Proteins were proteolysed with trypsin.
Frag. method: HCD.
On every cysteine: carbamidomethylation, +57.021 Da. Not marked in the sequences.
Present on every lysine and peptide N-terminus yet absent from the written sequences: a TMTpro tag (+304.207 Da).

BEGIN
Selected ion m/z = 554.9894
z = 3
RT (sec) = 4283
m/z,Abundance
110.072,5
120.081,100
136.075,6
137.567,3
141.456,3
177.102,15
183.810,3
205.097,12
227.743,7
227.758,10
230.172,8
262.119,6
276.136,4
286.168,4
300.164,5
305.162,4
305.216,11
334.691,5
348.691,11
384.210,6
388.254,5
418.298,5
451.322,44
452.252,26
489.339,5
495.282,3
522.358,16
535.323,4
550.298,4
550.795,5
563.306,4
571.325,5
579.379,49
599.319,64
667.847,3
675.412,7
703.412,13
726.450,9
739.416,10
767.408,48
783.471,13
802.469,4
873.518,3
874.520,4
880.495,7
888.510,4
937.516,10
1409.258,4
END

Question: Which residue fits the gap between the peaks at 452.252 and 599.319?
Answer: The spacing of 147.067 matches phenylalanine (F), whose residue mass is 147.068.

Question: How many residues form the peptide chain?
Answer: Its length is 10 residues.

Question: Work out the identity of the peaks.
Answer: 451.32: y1 +K, 522.36: y2 +A, 579.38: y3 +G, 726.45: y4 +F, 783.47: y5 +G, 452.25: b1 +M[Oxidation], 599.32: b2 +F, 767.41: b4 +PA, 880.50: b5 +L, 937.52: b6 +G, 535.32: b2-CH4SO, 703.41: b4-CH4SO, 873.52: b6-CH4SO, 571.33: a2, 739.42: a4, 177.10: int(GF-CO), 205.10: int(GF), 262.12: int(GFG), 276.14: int(FGA), 120.08: imm(F), 305.22: intact tag, 874.52: b6-CH4SO+i

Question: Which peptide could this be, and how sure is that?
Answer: M[Oxidation]FPALGFGAK (secure, 99%)

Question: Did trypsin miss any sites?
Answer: The peptide contains none.

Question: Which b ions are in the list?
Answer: b1, b2, b4, b5 and b6.

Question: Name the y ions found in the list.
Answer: y1, y2, y3, y4 and y5.